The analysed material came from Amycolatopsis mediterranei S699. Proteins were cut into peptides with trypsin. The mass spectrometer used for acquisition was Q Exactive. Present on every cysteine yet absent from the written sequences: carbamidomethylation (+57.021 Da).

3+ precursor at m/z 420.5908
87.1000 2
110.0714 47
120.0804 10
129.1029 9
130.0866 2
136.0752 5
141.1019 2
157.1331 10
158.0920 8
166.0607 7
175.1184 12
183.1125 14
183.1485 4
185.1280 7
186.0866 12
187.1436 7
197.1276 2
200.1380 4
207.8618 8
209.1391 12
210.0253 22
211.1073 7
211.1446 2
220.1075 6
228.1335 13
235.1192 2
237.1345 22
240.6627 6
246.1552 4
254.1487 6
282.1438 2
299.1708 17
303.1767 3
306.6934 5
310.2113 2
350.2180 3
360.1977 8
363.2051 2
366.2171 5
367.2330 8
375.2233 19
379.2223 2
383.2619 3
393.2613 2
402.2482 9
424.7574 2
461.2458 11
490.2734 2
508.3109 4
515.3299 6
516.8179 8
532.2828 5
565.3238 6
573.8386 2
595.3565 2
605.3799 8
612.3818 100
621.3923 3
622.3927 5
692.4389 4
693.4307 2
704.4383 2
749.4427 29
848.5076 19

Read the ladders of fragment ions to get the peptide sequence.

Precursor: m/z 420.5908; charge: 3+; neutral mass: 1258.751 Da.

y ladder, read from the C-terminal end, beginning with water plus a proton (19.018):
y1 175.1184: +156.1006 = R
y2 246.1552: +71.0368 = A
y3 303.1767: +57.0215 = G
y4 402.2482: +99.0715 = V
y5 515.3299: +113.0817 = L/I
y6 612.3818: +97.0519 = P
y7 749.4427: +137.0609 = H
y8 848.5076: +99.0649 = V
Beyond the last y ion, up to the whole peptide (MH+): 411.25 = a gap, left open

b ions read from the N-terminal end; the starting point is a proton (1.007):
b2 228.1335: +227.1262 = a gap, perhaps A + R, or L/I + N, or Q + V
b3 299.1708: +71.0373 = A

Joining the ladders at b 299.1708 and y 848.5076: 113.09 = L/I

The steps fix <gap 227.1262>ALVHPLVGAR, where a mass stands for residues that they leave open. Mass does not tell L from I, so L stands for either.

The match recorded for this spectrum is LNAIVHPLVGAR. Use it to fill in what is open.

- LN: calculated 227.127, observed 227.1262
Total: 1258.751 Da calculated, 1258.751 Da from the precursor.

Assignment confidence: 99%
Fragment matches:
imm(H)	110.07
internal AI-CO	157.13
y1-NH3	158.09
y1	175.12
internal PL-CO	183.15
internal AI	185.13
internal NA	186.09
a2	200.14
internal VH-CO	209.14
b2-NH3	211.11
internal PL	211.14
b2	228.13
internal HP	235.12
internal VH	237.13
y2	246.16
b3-NH3	282.14
b3	299.17
y3	303.18
y6 2+	306.69
internal PLV	310.21
internal IVH	350.22
internal PLVG	367.23
y7 2+	375.22
y4	402.25
y8 2+	424.76
y5	515.33
y10 2+	516.82
y11-NH3 2+	565.32
y11 2+	573.84
y6-NH3	595.36
y6	612.38
y7	749.44
y8	848.51